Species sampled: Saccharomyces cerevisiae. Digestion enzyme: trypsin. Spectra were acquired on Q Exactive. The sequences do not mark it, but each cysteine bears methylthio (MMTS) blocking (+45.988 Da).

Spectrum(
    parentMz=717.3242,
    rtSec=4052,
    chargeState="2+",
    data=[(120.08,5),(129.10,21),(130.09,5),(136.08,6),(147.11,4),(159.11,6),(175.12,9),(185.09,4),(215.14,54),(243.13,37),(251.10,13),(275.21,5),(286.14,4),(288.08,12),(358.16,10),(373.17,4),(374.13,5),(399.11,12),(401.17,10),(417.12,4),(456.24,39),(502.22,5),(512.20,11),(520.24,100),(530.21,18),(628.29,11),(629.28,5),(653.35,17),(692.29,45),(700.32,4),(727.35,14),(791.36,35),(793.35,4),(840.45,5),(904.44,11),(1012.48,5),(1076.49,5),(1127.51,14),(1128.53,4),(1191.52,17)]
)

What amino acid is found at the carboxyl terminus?
K = lysine.

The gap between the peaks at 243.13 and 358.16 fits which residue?
Taking the difference yields 115.03, in agreement with aspartate (D), residue mass 115.03.

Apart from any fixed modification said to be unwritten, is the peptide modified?
Yes. Modification(s): oxidation on M11.

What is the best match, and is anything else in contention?
LEDGDIVGDPM[Oxidation]EK, very strong, 99%

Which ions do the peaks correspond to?
129.10 = y1-18, 130.09 = y1-17, 147.11 = y1, 215.14 = a2, 243.13 = b2, 286.14 = internal-GDI, 288.08 = internal-DGD, 358.16 = b3, 374.13 = internal-PM[Oxidation]E, 401.17 = internal-DGDI, 417.12 = internal-EDGD, 456.24 = y4-64, 512.20 = b5-18, 520.24 = y4, 530.21 = b5, 628.29 = y6-64, 692.29 = y6, 727.35 = y7-64, 791.36 = y7, 904.44 = y8, 1076.49 = y10, 1191.52 = y11